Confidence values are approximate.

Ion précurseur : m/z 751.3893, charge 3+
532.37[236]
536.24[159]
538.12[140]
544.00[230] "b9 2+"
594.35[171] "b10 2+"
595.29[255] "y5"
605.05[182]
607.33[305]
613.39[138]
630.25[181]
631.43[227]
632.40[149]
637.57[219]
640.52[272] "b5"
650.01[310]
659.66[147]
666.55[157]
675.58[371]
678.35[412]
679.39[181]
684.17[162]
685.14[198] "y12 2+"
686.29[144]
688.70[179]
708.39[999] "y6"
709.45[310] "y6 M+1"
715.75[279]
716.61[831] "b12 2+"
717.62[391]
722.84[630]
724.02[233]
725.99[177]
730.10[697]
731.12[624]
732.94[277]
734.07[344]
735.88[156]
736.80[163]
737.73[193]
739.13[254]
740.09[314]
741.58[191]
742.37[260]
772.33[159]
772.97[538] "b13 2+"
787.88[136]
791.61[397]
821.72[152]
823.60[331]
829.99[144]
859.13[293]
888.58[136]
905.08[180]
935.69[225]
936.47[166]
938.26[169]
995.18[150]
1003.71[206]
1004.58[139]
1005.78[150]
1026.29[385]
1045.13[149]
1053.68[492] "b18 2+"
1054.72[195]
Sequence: IRQELPFMATEN[+0.9840]IIM[+15.9949]AMVK
Probability: 85%
Close rivals: IRQ[+0.9840]ELPFMATENIIM[+15.9949]AMVK (prob. 5%)
Error: +2.0 ppm; Intensity explained: 25%; Backbone bonds with an ion: 8 of 18; Protein match: Adenylosuccinate lyase (Adsl, P54822); Location: 373-391; Precursor neutral mass: 2251.146 Da; Residues the ladder does not order: I1-L5, P6-F7, M8-A9, E11-N12, M15-V18

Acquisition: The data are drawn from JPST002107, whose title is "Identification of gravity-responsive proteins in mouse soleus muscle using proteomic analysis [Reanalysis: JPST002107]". The sample comes from Mus musculus. Digested with trypsin. The peptide ions were fragmented by CID; the mass spectrometer was LTQ Orbitrap Elite. Fragment masses are of low resolution, good to about 0.5 m/z.